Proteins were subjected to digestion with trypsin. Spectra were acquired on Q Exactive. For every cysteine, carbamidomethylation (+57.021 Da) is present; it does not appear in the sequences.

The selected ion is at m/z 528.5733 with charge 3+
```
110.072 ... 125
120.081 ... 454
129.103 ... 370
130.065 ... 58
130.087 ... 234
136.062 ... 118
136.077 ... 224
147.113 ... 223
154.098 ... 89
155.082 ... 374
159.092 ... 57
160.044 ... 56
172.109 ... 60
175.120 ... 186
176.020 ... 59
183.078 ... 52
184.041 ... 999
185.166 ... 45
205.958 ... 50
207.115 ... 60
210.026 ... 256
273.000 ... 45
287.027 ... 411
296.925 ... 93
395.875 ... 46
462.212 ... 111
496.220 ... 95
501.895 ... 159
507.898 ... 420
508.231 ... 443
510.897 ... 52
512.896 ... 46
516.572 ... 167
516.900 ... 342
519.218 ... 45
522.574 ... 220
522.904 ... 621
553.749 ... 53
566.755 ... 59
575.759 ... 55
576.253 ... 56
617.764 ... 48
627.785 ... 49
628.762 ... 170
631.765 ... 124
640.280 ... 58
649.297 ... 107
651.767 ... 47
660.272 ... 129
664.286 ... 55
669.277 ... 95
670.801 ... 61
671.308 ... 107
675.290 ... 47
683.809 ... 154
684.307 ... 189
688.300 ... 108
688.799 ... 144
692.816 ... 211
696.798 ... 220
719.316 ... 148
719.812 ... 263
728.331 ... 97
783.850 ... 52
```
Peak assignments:
| m/z | ion |
|---|---|
| 120.081 | F immonium |
| 129.103 | y(1)-H2O |
| 130.087 | y(1)-NH3 |
| 147.113 | y(1) |
| 172.109 | a(2) |
| 183.078 | b(2)-NH3 |
| 462.212 | y(12)³⁺ |
| 519.218 | y(9)²⁺ |
| 522.574 | prec-H2O³⁺ |
| 522.904 | prec-NH3³⁺ |
| 566.755 | y(10)-H2O²⁺ |
| 575.759 | y(10)²⁺ |
| 649.297 | y(11)²⁺ |
| 683.809 | y(12)-H2O²⁺ |
| 684.307 | y(12)-NH3²⁺ |
| 692.816 | y(12)²⁺ |
| 719.316 | y(13)-H2O²⁺ |
| 719.812 | y(13)-NH3²⁺ |
| 728.331 | y(13)²⁺ |
Call: QASFISSFFPEGTK with a calcium ion in place of two protons (+37.947 Da) (unlocalised) (40%); alternatively none of these (60%)